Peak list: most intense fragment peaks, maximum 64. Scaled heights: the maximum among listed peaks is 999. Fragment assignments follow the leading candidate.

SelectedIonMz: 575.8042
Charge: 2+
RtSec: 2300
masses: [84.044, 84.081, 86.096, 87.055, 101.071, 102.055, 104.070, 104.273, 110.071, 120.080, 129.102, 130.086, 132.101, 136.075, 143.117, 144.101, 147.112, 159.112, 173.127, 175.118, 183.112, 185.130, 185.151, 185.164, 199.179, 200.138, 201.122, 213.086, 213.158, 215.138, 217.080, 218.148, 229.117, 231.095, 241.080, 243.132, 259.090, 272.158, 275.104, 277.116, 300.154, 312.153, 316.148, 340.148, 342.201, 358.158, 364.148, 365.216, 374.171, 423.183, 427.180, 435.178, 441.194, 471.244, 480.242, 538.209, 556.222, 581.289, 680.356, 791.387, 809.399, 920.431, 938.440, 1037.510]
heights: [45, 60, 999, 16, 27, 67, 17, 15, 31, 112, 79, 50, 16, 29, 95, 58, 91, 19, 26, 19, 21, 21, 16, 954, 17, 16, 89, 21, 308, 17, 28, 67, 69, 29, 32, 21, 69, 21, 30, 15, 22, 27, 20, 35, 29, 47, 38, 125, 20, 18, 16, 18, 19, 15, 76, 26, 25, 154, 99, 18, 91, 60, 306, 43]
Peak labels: [(147.112, "y1"), (218.148, "y2"), (365.216, "y3"), (480.242, "y4"), (581.289, "y5"), (680.356, "y6"), (809.399, "y7"), (938.440, "y8"), (1037.510, "y9"), (213.158, "b2"), (342.201, "b3"), (471.244, "b4"), (129.102, "y1-H2O"), (130.086, "y1-NH3"), (200.138, "y2-H2O"), (201.122, "y2-NH3"), (791.387, "y7-H2O"), (920.431, "y8-H2O"), (185.164, "a2"), (217.080, "internal TD"), (229.117, "internal VQ[Deamidated]"), (231.095, "internal Q[Deamidated]E-CO"), (241.080, "internal Q[Deamidated]E-H2O"), (259.090, "internal Q[Deamidated]E"), (316.148, "internal VTD"), (340.148, "internal VQ[Deamidated]E-H2O"), (358.158, "internal VQ[Deamidated]E"), (364.148, "internal TDF"), (84.044, "imm(E-H2O)"), (84.081, "imm(K-NH3)"), (86.096, "imm(L/I)"), (102.055, "imm(E)"), (120.080, "imm(F)")]
What it could be:
  LVQ[Deamidated]EVTDFAK, 0.99
Modified residues: deamidation on Q3
Chemical formula: C52H83N11O18
Calculated monoisotopic mass: 1149.5918 Da
Precursor mass error: +1.8 ppm
Precursor neutral mass: 1149.594 Da
Order not shown by the fragments: none

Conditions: Enzyme used for proteolysis: trypsin. Fragmentation was done with HCD.